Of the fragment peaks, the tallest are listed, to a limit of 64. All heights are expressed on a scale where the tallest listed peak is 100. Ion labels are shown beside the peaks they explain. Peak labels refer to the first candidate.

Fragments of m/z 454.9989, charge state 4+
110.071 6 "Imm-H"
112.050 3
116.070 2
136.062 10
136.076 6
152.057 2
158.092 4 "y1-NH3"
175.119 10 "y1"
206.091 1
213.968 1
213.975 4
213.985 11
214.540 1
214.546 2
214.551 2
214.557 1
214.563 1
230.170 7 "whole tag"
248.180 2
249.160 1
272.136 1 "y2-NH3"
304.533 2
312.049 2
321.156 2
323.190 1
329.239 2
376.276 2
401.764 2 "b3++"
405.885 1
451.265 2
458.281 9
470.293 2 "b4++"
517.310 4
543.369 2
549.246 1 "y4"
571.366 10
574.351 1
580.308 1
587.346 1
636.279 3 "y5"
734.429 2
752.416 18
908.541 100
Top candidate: [TMT6plex]-NTK[TMT6plex]HEISEMNR [very likely]
Mods: a TMT 6/10/11-plex tag on the N-terminus and a TMT 6/10/11-plex tag on K3
Elemental formula: C70[13C]8H131N21[15N]2O24S
Theoretical neutral mass: 1815.9667 Da
Mass error: -0.1 ppm
Explained intensity: 15%
Protein match: Keratin, type II cytoskeletal 5 (KRT5, P13647)
Protein positions: 381-391
Species: Homo sapiens
Stretches of unproven order: N1-K3, E5-I6, E8-N10

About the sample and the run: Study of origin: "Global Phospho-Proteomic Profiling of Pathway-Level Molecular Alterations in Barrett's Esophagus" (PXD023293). Organism of origin: Homo sapiens. Protease: trypsin. Instrument of acquisition: Q Exactive HF-X. Note that fragments of known charge are reported as if singly charged.